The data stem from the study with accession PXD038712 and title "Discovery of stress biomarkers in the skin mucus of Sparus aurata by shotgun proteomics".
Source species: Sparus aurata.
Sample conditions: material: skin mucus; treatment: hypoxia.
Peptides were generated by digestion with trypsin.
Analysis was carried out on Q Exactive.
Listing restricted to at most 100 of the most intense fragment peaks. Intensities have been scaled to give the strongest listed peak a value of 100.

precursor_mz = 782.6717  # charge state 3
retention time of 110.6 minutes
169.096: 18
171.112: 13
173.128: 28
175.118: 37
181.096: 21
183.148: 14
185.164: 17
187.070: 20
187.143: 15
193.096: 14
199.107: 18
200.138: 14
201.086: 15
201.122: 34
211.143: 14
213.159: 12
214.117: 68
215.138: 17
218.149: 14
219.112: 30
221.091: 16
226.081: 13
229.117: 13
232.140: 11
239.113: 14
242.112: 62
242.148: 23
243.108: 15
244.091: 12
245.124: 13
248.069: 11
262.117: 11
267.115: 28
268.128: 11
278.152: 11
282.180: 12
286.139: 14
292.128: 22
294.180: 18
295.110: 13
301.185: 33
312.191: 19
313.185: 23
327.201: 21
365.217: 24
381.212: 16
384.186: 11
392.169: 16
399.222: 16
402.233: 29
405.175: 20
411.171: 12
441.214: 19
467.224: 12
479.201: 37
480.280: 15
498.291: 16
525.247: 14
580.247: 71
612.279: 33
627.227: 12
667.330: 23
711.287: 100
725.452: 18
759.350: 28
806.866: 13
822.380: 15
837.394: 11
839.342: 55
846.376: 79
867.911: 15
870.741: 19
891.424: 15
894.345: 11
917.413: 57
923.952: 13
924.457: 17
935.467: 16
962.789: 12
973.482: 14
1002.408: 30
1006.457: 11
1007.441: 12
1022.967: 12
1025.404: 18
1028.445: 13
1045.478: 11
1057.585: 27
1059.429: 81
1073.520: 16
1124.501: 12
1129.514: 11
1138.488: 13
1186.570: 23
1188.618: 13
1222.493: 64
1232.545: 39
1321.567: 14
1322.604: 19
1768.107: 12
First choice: YMTAC(cam)PSTLVYGYQMTSC(cam)GR
Certainty: firm, 99%
Chemical formula: C99H152N26O32S4 | Calculated mass: 2344.9949 Da | Protein match: VWFD domain-containing protein (A0A671WTC0) | Order not shown by the fragments: Y1-M2, T3-C5, P6-L9
Fragment matches:
m/z 175.118: y(1)
m/z 232.140: y(2)
m/z 267.115: a(2)
m/z 268.128: int(PST-H2O)
m/z 286.139: int(PST)
m/z 295.110: b(2)
m/z 392.169: y(3)
m/z 399.222: int(PSTL)
m/z 411.171: y(7)-H2O++
m/z 479.201: y(4)
m/z 498.291: int(PSTLV)
m/z 580.247: y(5)
m/z 627.227: b(5)
m/z 711.287: y(6)
m/z 759.350: y(13)-H2O++
m/z 839.342: y(7)
m/z 894.345: b(8)-H2O
m/z 1002.408: y(8)
m/z 1059.429: y(9)
m/z 1124.501: b(10)
m/z 1222.493: y(10)
m/z 1321.567: y(11)
Another precursor seems to contribute: LPTLSVSASSGGENQASFSC(cam)FAK, charge 3, m/z 782.38; its peaks: b(2) 211.143, y(2) 218.149, b(3) 312.191, y(3) 365.217, y(4) 525.247, y(5) 612.279, y(7) 846.376, y(8) 917.413, y(9) 1045.478